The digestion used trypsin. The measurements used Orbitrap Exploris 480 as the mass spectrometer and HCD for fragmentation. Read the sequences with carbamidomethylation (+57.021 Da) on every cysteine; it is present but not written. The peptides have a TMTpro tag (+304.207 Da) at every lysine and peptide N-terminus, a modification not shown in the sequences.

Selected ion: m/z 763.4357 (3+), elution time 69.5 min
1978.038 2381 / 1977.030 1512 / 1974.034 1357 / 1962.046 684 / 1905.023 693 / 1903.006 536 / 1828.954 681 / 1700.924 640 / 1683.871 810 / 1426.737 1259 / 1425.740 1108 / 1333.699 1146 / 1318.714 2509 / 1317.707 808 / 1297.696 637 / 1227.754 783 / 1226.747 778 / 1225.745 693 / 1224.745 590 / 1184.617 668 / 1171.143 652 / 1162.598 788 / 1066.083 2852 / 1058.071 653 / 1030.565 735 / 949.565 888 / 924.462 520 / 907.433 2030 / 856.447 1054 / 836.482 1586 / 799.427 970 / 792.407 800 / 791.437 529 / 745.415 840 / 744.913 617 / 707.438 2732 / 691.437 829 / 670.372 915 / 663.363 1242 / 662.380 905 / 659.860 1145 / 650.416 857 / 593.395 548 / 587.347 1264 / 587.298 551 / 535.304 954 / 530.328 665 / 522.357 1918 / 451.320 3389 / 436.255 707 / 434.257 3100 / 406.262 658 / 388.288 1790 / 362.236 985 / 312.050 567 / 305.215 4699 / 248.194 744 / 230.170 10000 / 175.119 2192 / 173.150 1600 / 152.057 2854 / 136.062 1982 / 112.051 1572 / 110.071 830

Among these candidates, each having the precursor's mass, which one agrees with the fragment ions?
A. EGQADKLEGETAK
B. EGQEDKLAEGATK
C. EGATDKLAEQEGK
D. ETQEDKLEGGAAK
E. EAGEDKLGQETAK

The answer is D.

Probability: 0.99
Annotation:
whole tag: 305.215
a1: 406.262
b1: 434.257
y1: 451.320
y2: 522.357
b2: 535.304
y3: 593.395
y4: 650.416
b3: 663.363
b6²⁺: 670.372
y8²⁺: 691.437
y5: 707.438
b8²⁺: 791.437
b4: 792.407
y6: 836.482
b5: 907.433
y7: 949.565